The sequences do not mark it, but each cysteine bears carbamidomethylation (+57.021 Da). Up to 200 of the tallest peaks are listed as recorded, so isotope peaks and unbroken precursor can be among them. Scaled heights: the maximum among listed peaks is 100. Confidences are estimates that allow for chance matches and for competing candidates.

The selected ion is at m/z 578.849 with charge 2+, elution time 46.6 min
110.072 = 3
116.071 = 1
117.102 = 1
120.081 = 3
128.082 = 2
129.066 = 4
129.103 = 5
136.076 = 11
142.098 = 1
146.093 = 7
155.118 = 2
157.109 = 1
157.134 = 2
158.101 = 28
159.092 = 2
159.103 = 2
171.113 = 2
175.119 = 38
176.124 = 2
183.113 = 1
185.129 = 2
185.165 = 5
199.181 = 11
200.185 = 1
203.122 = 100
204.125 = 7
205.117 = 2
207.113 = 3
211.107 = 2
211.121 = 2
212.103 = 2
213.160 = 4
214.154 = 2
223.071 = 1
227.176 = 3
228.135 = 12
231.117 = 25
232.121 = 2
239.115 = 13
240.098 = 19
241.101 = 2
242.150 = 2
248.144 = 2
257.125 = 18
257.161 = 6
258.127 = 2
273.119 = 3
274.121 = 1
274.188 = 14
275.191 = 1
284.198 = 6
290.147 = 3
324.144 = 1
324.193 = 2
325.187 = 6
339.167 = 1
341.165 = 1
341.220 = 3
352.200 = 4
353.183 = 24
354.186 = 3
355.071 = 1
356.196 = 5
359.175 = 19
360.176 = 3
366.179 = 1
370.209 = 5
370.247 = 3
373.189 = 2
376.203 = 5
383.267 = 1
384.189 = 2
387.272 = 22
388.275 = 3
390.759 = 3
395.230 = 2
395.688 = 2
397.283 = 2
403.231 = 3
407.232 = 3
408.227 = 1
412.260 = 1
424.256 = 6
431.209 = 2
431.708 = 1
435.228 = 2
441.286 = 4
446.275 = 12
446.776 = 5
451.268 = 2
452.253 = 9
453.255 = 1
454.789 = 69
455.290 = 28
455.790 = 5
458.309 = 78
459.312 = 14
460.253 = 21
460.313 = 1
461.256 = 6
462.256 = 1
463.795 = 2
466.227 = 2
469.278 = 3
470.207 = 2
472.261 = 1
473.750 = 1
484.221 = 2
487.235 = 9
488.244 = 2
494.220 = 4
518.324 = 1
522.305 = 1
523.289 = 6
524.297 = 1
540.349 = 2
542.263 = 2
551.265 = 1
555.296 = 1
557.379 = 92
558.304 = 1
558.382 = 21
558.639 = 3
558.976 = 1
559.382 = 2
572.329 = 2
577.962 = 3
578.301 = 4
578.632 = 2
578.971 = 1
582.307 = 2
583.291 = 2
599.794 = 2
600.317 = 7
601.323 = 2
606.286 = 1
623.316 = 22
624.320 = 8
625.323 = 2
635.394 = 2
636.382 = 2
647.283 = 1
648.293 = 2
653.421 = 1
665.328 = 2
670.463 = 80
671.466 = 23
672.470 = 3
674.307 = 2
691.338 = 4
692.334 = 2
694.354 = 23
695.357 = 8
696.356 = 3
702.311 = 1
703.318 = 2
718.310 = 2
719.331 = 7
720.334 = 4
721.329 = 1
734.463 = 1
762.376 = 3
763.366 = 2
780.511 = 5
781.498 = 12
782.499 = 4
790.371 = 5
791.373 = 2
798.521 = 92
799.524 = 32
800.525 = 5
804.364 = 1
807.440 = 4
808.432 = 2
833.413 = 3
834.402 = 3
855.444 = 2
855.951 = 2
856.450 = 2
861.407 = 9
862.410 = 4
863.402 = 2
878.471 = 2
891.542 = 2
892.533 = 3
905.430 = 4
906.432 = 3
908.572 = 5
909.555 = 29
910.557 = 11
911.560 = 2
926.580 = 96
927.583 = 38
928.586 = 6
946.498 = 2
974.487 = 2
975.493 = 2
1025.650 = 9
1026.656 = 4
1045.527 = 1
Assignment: MVQQLVALVR
P(correct): 99%
Modifications: none
Molecular formula: C51H93N15O13S
Theoretical neutral mass: 1155.6798 Da
Bonds covered: 9 of 9
Measured neutral mass: 1155.683 Da
Residues the ladder does not order: none
Peak annotations: 175.119 -> y1 +R; 274.188 -> y2 +V; 387.272 -> y3 +L; 458.309 -> y4 +A; 557.379 -> y5 +V; 670.463 -> y6 +L; 798.521 -> y7 +Q; 926.580 -> y8 +Q; 463.795 -> y8 2+; 1025.650 -> y9 +V; 231.117 -> b2 +MV; 359.175 -> b3 +Q; 487.235 -> b4 +Q; 600.317 -> b5 +L; 157.109 -> y1-H2O; 257.161 -> y2-NH3; 370.247 -> y3-NH3; 441.286 -> y4-NH3; 540.349 -> y5-NH3; 781.498 -> y7-NH3; 909.555 -> y8-NH3; 341.165 -> b3-H2O; 470.207 -> b4-NH3; 582.307 -> b5-H2O; 583.291 -> b5-NH3; 203.122 -> a2; 157.134 -> int AL-CO; 171.113 -> int VA; 185.129 -> int AL; 185.165 -> int LV-CO; 213.160 -> int LV; 214.154 -> int QL-CO; 228.135 -> int VQ; 242.150 -> int QL; 257.125 -> int QQ; 284.198 -> int LVA; 341.220 -> int QLV; 356.196 -> int VQQ; 370.209 -> int QQL; 383.267 -> int VALV; 397.283 -> int LVAL; 412.260 -> int QLVA; 469.278 -> int VQQL; 176.124 -> y1 isotope; 204.125 -> a2 isotope; 232.121 -> b2 isotope; 258.127 -> int QQ isotope; 275.191 -> y2 isotope; 360.176 -> b3 isotope; 388.275 -> y3 isotope; 459.312 -> y4 isotope; 460.313 -> y4 2nd isotope; 558.382 -> y5 isotope; 559.382 -> y5 2nd isotope; 601.323 -> b5 isotope; 671.466 -> y6 isotope; 672.470 -> y6 2nd isotope; 782.499 -> y7-NH3 isotope; 799.524 -> y7 isotope; 800.525 -> y7 2nd isotope; 910.557 -> y8-NH3 isotope; 911.560 -> y8-NH3 2nd isotope; 927.583 -> y8 isotope; 928.586 -> y8 2nd isotope; 1026.656 -> y9 isotope

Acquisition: Sample source (organism): Homo sapiens. Fragmented by HCD.